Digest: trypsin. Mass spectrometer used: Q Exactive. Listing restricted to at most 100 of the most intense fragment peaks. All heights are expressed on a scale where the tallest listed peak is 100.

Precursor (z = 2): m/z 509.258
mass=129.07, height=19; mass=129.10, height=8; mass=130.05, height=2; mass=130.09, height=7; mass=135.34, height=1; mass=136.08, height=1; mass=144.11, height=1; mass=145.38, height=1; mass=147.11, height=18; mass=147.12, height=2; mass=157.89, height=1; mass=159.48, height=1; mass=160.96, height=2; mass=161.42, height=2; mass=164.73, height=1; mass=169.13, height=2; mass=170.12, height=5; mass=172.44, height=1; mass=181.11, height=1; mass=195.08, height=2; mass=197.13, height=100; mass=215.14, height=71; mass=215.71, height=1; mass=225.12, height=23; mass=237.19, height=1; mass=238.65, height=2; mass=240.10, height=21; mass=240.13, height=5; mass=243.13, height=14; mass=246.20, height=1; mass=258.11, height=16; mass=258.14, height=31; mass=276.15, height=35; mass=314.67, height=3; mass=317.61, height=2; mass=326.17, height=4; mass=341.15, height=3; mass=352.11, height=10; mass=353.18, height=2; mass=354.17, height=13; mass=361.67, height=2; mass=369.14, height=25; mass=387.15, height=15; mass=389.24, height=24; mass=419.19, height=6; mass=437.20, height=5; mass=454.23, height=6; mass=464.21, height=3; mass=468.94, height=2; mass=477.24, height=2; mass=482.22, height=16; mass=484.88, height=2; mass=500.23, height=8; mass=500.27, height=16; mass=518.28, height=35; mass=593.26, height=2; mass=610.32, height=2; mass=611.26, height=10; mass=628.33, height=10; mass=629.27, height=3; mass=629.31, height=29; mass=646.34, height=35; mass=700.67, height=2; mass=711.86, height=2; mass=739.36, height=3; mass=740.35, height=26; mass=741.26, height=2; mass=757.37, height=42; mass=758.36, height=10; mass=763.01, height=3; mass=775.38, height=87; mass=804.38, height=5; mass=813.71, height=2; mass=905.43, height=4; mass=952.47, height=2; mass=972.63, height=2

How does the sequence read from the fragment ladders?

Precursor m/z 509.258 at 2+ works out to 1016.501 Da neutral mass.

Starting from water plus a proton (19.018), the y series reads from the C-terminus:
y1 147.11: +128.09 = K
y2 276.15: +129.04 = E
y3 389.24: +113.09 = L/I
y4 518.28: +129.04 = E
y5 646.34: +128.06 = Q
y6 775.38: +129.04 = E
Final y -> MH+: 242.13 = tentatively E + L/I, or K + N, order unknown

b ions, from the N-terminus, starting at a proton (1.007):
b2 243.13: +242.12 = tentatively E + L/I, or K + N, order unknown
b4 500.23: +257.10 = tentatively A + W, or E + Q, order unknown

Together the steps give [242.12]EQELEK, with each open stretch written as its mass. I and L are not distinguished.

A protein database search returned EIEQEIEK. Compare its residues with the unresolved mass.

The gap of 242.12 is EI, calculated 242.127.
The whole peptide comes to 1016.503 Da, against 1016.501 measured.

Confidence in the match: 0.99
Ion assignments: y1-H2O 129.10, y1-NH3 130.09, y1 147.11, a2 215.14, b2-H2O 225.12, internal EQ-H2O 240.10, b2 243.13, internal EQ 258.11, y2-H2O 258.14, y2 276.15, y5-H2O(2+) 314.67, b3-H2O 354.17, internal EQE-H2O 369.14, internal EQE 387.15, y3 389.24, b4-H2O 482.22, b4 500.23, y4-H2O 500.27, y4 518.28, b5-H2O 611.26, y5-H2O 628.33, y5-NH3 629.31, y5 646.34, y6-H2O 757.37, y6-NH3 758.36, y6 775.38